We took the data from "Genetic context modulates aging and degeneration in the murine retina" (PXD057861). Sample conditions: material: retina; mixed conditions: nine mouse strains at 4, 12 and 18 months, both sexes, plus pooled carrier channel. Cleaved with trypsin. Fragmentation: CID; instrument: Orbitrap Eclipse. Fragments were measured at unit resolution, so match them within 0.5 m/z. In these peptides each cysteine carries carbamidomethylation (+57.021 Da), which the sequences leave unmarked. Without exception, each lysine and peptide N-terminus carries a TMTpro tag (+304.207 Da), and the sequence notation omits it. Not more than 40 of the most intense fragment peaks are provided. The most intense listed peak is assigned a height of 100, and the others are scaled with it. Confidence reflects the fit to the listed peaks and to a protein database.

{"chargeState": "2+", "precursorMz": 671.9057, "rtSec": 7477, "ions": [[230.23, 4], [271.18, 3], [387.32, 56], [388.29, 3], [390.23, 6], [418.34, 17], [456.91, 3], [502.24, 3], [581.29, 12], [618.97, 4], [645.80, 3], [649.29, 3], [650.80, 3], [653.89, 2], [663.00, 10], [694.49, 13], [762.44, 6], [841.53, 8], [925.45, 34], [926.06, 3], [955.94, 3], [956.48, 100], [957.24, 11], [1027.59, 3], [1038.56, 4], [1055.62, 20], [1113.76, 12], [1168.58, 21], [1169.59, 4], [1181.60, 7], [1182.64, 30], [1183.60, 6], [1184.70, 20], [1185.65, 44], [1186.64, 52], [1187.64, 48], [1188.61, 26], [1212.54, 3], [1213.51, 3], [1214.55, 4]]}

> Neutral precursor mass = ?
The value is 1341.797 Da, the product of (m/z − 1.00728) and 2.

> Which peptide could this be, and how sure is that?
LYLFDVLR
How sure: near certain

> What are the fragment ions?
b_5 = 956.48, y_3 = 387.32, y_7 = 925.45, b_7 = 1168.58, b_6 = 1055.62, b_1 = 418.34, b_3 = 694.49, b_2 = 581.29, precursor-H2O^2 = 663.00, b_4 = 841.53, a_1 = 390.23, y_6 = 762.44, b_6-NH3 = 1038.56, b_7 iso1 = 1169.59, y_2-NH3 = 271.18, a_6 = 1027.59, y_3 iso1 = 388.29, y_4 = 502.24, y_5 = 649.29

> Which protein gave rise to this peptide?
Asparagine synthetase [glutamine-hydrolyzing] (Asns, Q61024), residues 397 to 404.